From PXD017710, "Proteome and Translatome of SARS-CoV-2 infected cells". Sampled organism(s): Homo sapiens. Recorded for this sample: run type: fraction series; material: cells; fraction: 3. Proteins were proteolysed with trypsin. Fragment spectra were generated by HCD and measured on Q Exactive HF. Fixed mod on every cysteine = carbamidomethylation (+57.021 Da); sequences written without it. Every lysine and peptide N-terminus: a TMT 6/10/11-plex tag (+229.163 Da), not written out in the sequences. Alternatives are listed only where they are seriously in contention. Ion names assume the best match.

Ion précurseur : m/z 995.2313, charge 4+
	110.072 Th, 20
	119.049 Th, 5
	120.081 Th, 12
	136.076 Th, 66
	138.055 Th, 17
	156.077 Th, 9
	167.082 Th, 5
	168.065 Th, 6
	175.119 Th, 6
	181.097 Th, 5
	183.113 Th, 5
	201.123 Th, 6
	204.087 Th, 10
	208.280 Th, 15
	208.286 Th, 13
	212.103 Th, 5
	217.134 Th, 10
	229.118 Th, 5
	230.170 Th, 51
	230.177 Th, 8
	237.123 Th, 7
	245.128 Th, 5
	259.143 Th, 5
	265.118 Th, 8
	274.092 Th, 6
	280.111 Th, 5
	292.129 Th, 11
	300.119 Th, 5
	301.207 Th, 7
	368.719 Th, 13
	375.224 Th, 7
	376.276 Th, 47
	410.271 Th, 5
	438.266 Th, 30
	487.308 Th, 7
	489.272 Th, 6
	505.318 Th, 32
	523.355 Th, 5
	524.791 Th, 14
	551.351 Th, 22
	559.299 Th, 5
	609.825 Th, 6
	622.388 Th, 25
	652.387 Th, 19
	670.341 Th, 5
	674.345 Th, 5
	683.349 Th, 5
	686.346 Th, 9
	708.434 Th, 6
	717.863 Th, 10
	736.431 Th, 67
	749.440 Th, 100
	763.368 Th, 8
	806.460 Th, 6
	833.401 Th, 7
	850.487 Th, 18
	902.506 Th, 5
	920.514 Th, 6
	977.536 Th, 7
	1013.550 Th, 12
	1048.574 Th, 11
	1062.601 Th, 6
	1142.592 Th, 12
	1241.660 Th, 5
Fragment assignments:
110.072  imm(H)
120.081  imm(F)
136.076  imm(Y)
183.113  internal VT-18
201.123  internal VT
212.103  internal NP
217.134  internal PF-28
229.118  internal VE
230.170  tag ion
237.123  internal TY-28
245.128  internal PF
265.118  internal TY
292.129  internal YQ
301.207  b1
368.719  b5^2+
375.224  y4^2+
376.276  y1
410.271  a2
438.266  b2
487.308  y2-18
489.272  b8^2+
505.318  y2
523.355  a3
524.791  b9^2+
551.351  b3
559.299  b10-18^2+
609.825  b11-18^2+
622.388  b4
652.387  y3
674.345  b12-18^2+
683.349  b12^2+
708.434  a5
736.431  b5
749.440  y4
763.368  b13^2+
850.487  y5
902.506  b7-18
920.514  b7
977.536  b8
1013.550  y6
1048.574  b9
1142.592  y7
1241.660  y8
Leading candidate: AHIANPSGASTECFVTDNADGTYQVEYTPFEK
Confidence: near certain, 99%
Also possible: none in contention
Elemental formula: C169[13C]8H263N41[15N]2O59S
Calculated mass: 3976.8831 Da
Precursor mass error: +3.3 ppm
Backbone bonds with an ion: 18 of 31
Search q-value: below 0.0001
Source protein: Filamin-B (FLNB, O75369)
Location: 1268-1299